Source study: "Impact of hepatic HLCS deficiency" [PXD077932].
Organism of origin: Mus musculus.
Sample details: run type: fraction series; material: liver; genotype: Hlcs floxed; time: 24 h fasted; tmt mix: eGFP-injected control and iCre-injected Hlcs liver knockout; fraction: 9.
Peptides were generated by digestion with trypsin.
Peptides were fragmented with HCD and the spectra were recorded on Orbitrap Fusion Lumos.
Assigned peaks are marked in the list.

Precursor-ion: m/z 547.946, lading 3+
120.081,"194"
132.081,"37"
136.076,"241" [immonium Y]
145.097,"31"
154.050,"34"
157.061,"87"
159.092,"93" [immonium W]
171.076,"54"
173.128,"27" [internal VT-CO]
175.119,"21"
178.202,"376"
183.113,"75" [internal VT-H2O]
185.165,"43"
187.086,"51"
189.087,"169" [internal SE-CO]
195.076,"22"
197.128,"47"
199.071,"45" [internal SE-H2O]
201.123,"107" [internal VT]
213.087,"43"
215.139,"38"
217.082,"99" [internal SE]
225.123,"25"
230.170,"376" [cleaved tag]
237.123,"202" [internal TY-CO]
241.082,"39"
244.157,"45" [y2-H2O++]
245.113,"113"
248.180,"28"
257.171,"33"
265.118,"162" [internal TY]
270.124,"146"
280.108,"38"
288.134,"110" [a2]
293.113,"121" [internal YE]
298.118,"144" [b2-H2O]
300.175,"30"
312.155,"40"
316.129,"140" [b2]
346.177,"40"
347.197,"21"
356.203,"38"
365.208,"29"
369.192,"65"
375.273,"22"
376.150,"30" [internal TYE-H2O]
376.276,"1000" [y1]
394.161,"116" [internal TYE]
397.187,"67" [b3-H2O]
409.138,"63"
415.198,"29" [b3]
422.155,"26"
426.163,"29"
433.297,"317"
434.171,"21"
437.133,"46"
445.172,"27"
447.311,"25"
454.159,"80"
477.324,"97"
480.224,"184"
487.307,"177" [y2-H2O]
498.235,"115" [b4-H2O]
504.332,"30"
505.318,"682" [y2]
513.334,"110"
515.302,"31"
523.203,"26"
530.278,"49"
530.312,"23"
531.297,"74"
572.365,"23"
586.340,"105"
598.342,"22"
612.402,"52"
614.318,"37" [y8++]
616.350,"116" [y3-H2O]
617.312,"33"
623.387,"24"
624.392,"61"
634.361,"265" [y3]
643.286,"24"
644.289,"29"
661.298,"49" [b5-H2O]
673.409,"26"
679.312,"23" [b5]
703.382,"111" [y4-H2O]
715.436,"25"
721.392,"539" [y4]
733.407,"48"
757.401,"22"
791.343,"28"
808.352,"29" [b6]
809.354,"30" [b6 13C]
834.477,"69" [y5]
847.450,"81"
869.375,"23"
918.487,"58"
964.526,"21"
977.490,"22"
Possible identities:
* EWVTYEISEEK(+229.16), near certain, 99%
Molecular formula: C72[13C]4H113N14[15N]O25
Backbone bonds with an ion: 8 of 10
Protein: Thiosulfate sulfurtransferase/rhodanese-like domain-containing protein 3 (Tstd3, Q9D0B5)
Protein's organism: Mus musculus
Observed mass: 1640.816 Da
Stretches of unproven order: E1-W2, T4-Y5